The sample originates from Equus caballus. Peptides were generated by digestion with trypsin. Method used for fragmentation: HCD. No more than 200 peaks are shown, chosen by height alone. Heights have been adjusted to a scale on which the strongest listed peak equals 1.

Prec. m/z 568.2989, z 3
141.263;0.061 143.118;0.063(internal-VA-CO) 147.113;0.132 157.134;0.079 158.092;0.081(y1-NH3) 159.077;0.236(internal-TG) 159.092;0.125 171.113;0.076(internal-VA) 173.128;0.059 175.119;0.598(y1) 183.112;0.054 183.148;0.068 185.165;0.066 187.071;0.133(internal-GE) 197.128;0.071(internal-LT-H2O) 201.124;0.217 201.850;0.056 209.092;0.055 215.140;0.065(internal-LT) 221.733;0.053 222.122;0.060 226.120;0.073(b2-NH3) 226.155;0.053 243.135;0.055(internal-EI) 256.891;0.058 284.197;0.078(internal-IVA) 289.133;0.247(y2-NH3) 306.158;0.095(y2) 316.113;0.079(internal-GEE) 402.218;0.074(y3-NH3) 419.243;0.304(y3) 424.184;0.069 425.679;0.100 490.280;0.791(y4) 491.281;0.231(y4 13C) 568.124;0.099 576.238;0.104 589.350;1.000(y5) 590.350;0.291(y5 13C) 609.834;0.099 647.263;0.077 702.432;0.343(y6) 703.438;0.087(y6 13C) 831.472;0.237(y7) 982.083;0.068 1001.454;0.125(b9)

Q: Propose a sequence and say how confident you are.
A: NKNDLTGEEIVALMR
Confidence: confident

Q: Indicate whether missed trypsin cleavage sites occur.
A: 1; cleavage was missed after K2.